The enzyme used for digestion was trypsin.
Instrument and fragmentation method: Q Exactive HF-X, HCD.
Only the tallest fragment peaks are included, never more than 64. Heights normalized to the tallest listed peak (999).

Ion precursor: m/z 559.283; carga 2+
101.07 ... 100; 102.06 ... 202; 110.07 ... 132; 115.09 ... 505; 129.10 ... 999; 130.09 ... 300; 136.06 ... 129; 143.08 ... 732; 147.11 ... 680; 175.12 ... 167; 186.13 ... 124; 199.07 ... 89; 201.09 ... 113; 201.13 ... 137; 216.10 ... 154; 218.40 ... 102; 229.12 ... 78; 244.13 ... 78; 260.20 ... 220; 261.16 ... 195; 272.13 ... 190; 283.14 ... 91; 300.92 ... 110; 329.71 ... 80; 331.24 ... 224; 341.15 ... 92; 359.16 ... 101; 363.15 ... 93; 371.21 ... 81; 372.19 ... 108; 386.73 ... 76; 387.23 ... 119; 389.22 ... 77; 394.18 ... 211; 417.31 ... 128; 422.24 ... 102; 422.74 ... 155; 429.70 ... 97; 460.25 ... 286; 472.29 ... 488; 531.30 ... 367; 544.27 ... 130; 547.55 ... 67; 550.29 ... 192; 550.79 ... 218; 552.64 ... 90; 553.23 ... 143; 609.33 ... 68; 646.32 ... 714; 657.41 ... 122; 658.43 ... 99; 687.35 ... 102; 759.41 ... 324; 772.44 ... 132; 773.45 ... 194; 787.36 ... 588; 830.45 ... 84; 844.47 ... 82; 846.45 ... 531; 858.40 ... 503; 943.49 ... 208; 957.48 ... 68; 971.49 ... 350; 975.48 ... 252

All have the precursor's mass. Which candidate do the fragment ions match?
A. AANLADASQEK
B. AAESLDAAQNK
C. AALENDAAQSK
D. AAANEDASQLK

Answer: B
b and y ions that find a matching peak: 3 for A, 11 for B, 3 for C and 4 for D.

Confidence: 99%
Fragment ions: 101.07 -> imm Q, 102.06 -> imm E, 115.09 -> a2, 129.10 -> y1-H2O, 130.09 -> y1-NH3, 143.08 -> b2, 147.11 -> y1, 201.09 -> int(AE), 201.13 -> int(SL), 229.12 -> int(LD), 244.13 -> a3, 261.16 -> y2, 272.13 -> b3, 341.15 -> b4-H2O, 359.16 -> b4, 371.21 -> y7-H2O²⁺, 372.19 -> y3-NH3, 389.22 -> y3, 460.25 -> y4, 531.30 -> y5, 646.32 -> y6, 759.41 -> y7, 846.45 -> y8, 957.48 -> y9-H2O, 975.48 -> y9